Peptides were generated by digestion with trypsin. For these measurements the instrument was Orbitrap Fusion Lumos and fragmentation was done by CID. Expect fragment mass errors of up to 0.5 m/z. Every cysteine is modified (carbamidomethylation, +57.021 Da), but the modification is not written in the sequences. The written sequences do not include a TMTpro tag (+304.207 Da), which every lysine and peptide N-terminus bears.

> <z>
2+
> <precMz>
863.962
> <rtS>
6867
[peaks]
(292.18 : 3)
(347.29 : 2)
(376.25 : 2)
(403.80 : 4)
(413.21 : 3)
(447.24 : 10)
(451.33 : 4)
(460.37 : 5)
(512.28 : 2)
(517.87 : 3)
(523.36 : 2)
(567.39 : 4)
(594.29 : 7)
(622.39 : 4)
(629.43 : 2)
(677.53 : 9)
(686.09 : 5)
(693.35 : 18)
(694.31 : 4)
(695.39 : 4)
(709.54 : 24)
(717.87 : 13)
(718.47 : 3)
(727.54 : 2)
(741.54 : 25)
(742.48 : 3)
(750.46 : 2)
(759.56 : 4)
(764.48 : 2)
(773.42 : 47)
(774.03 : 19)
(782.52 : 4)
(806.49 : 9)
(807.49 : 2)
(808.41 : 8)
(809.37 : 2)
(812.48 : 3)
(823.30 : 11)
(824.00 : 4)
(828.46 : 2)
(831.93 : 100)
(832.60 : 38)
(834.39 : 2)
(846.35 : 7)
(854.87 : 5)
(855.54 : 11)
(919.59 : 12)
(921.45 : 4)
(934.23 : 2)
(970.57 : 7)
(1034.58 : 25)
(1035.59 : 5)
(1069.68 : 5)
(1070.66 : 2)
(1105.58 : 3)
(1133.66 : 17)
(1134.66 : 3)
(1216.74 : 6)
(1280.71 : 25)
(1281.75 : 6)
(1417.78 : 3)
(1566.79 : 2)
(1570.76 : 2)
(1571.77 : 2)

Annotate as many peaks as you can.
y3+ +HQY = 447.24 | y6+ +DVF = 808.41 | y7+ +I = 921.45 | y8++ +L = 517.87 | y9+ +A = 1105.58 | b1+ +A = 376.25 | b2+ +M(ox) = 523.36 | b3+ +V = 622.39 | b5+ +AL = 806.49 | b6+ +I = 919.59 | b8+ +DV = 1133.66 | b9+ +F = 1280.71 | b10+ +H = 1417.78 | b10++ = 709.54 | b11++ +Q = 773.42 | y2-H2O+ = 292.18 | y5+ or b4+ = 693.35 | y8+ or b7+ = 1034.58 | b5+ iso1 = 807.49 | y6+ iso1 = 809.37 | b8+ iso1 = 1134.66 | b9+ iso1 = 1281.75

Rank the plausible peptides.
1. AM(ox)VALIDVFHQY [almost certain]

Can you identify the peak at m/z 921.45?
Assignment for m/z 921.45: y7+, i.e. the last 7 residues (IDVFHQY), charge 1+.

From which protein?
Protein S100-B (S100b, P04631), residues 7 to 18.

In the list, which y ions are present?
y3, y6, y7, y8 and y9.

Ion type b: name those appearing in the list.
b1, b2, b3, b5, b6, b8, b9, b10 and b11.